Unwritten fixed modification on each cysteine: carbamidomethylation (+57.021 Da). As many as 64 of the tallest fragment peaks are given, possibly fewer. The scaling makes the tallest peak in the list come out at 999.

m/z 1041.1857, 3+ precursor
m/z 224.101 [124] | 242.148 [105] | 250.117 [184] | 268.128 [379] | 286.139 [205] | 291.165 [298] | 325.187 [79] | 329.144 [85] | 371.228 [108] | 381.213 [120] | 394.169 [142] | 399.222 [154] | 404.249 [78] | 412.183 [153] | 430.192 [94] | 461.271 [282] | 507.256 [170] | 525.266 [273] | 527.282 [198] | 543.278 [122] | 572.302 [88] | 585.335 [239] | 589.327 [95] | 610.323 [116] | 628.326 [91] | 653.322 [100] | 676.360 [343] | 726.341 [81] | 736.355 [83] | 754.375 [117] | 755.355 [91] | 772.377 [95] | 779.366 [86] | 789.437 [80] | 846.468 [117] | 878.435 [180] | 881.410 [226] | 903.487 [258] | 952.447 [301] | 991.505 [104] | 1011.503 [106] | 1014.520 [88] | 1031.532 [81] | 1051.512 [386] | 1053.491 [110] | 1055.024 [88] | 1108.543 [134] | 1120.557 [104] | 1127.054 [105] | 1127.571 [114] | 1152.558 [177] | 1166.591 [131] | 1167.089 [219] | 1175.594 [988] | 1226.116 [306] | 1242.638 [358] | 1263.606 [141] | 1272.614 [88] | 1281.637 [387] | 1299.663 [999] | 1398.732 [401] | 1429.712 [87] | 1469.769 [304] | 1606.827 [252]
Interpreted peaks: b3-H2O at 224.101; int. LQ at 242.148; int. PST-H2O at 268.128; int. PST at 286.139; y3 at 291.165; int. AVGP at 325.187; b4 at 329.144; int. PSTL at 399.222; y4 at 404.249; b5-H2O at 412.183; b5 at 430.192; y5 at 461.271; b6-H2O at 525.266; int. PSTLQ at 527.282; b6 at 543.278; y6-NH3 at 572.302; y6 at 589.327; int. PSTLQT at 628.326; b7-H2O at 653.322; y7 at 676.360; b8-H2O at 754.375; b8-NH3 at 755.355; b8 at 772.377; y8 at 789.437; y9 at 846.468; y10 at 903.487; y22++ at 1011.503; y11-NH3 at 1014.520; y11 at 1031.532; y23++ at 1055.024; y25++ at 1127.054; y12-H2O at 1127.571; y26-H2O++ at 1166.591; y26-NH3++ at 1167.089; y26++ at 1175.594; y27++ at 1226.116; y13 at 1242.638; y14-H2O at 1281.637; y14 at 1299.663; y15 at 1398.732; y16 at 1469.769; y17 at 1606.827
Leading candidate: GSPSTLQTPGSSSGASLHAVGPNQGGLSQGLSGK
Assignment confidence: very strong
Elemental formula: C129H213N41O49; Error: -2.7 ppm; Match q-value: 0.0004; Protein: Parasitophorous vacuole membrane protein S16 (Pfs16, Q6ZMA7); Protein positions: 38-71; Stretches of unproven order: G1-S4, G10-S11, S13-L17, P22-N23, S32-K34

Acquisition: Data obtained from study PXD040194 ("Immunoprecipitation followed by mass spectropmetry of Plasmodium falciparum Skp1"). Sample organism: Plasmodium falciparum 3D7. The peptides result from digestion with trypsin. Instrument: Q Exactive HF (fragmentation by HCD).